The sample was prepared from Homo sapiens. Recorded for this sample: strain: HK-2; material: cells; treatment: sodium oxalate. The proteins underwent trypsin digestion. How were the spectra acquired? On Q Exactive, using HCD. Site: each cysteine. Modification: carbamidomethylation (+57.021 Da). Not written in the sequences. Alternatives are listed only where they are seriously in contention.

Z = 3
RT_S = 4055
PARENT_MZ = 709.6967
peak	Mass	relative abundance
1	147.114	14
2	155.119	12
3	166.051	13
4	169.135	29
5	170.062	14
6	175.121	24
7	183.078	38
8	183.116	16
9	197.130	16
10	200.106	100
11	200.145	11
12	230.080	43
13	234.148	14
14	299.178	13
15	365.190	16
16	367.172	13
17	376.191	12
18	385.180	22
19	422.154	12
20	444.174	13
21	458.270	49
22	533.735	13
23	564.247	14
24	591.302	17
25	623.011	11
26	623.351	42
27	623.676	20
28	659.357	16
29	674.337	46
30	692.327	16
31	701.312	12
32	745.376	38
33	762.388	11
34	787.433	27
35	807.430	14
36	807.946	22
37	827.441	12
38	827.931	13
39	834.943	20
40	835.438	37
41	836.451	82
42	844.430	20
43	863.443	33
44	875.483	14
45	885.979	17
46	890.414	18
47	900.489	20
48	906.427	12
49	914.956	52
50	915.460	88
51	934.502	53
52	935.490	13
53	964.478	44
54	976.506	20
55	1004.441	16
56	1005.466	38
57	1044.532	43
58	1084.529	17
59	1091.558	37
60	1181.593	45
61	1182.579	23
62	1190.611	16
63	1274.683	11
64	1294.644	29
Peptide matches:
1. AQVCGGFILHEAVAPECLR (high)
Modified residues: only the fixed ones | Chemical formula: C92H147N27O27S2 | Matched intensity: 41% | Order not shown by the fragments: A1-Q2, G5-I8, P15-L18
Fragment assignments: y(1) 175.121, y(5) 674.337, y(6) 745.376, y(7) 844.430, y(8) 915.460, y(9) 1044.532, y(10) 1181.593, y(10)++ 591.302, y(11) 1294.644, y(15)++ 834.943, y(16)++ 914.956, y(17)++ 964.478, b(2) 200.106, b(3) 299.178, y(16)-NH3++ 906.427, b(2)-NH3 183.078, int. CGGF 422.154, y(15)++ iso1 835.438